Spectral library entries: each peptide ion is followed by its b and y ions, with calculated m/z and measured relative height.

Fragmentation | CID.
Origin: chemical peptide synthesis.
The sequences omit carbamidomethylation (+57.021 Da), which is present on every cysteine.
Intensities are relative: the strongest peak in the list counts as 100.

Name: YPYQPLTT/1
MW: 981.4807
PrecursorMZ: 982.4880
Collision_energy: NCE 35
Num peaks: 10
334.1973 1 y3
424.1867 8 b3
431.2500 34 y4
552.2453 100 b4
559.3086 10 y5
649.2980 2 b5
722.3719 3 y6
762.3821 39 b6
819.4247 11 y7
863.4298 50 b7

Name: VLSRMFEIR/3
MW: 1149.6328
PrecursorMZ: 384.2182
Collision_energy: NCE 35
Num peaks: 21
175.1190 2 y1
209.1264 1 y3++
213.1598 61 b2
228.6501 1 b4++
288.2030 21 y2
294.1703 2 b5++
300.1918 1 b3
348.1809 2 y5++
367.7045 7 b6++
417.2456 12 y3
426.2314 4 y6++
432.2258 5 b7++
456.2929 1 b4
469.7475 4 y7++
488.7679 1 b8++
526.2895 100 y8++
564.3140 5 y4
587.3334 1 b5
695.3545 1 y5
734.4018 1 b6
863.4444 1 b7

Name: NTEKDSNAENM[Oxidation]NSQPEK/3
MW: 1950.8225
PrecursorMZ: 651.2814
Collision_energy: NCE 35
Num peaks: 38
216.0979 5 b2
276.1554 1 y2
294.6348 1 b5++
294.6530 1 y5++
345.1405 1 b3
373.2082 100 y3
395.1723 1 b7++
425.1922 3 y7++
430.6909 3 b8++
473.2354 7 b4
482.2137 25 y8++
495.2122 14 b9++
501.2667 5 y4
546.7349 7 y9++
552.2336 9 b10++
582.2535 8 y10++
588.2624 12 b5
588.2988 12 y5
625.7513 20 b11++
639.2750 1 y11++
675.2944 3 b6
682.7728 11 b12++
682.7910 11 y12++
702.3417 21 y6
726.2888 9 b13++
740.3044 1 y13++
789.3373 7 b7
790.3181 90 b14++
838.8445 1 b15++
849.3771 8 y7
860.3745 18 b8
868.8732 20 y15++
903.3658 27 b16++
963.4200 23 y8
989.4171 11 b9
1092.4626 4 y9
1103.4600 3 b10
1451.5703 1 b13

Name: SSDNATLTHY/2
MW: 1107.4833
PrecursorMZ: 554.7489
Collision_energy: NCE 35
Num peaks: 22
175.0713 7 b2
182.0812 5 y1
290.0983 5 b3
319.1401 12 y2
353.1819 1 y6++
404.1412 10 b4
410.2034 1 y7++
420.1878 40 y3
464.2120 9 b9++
467.7169 16 y8++
475.1783 31 b5
511.2329 11 y9++
533.2719 50 y4
576.2260 7 b6
634.3195 100 y5
689.3101 7 b7
705.3566 34 y6
790.3577 3 b8
819.3995 18 y7
927.4166 10 b9
934.4265 36 y8
1021.4585 1 y9

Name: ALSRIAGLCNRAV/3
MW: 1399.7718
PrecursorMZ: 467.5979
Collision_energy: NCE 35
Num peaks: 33
173.1159 1 y3++
185.1284 10 b2
189.1234 1 y2
230.1373 1 y4++
271.1765 2 b5++
272.1605 1 b3
306.6950 7 b6++
310.1527 23 y5++
335.2057 11 b7++
345.2245 4 y3
366.6947 6 y6++
391.7478 14 b8++
395.2054 19 y7++
428.2616 19 b4
430.7240 7 y8++
459.2674 38 y4
487.2660 1 y9++
528.7845 2 b10++
541.3456 3 b5
565.3166 4 y10++
606.8351 10 b11++
608.8326 100 y11++
612.3828 8 b6
619.2980 51 y5
642.3537 48 b12++
665.3746 7 y12++
669.4042 14 b7
732.3821 2 y6
782.4883 10 b8
789.4036 9 y7
860.4407 1 y8
942.5189 1 b9
973.5248 1 y9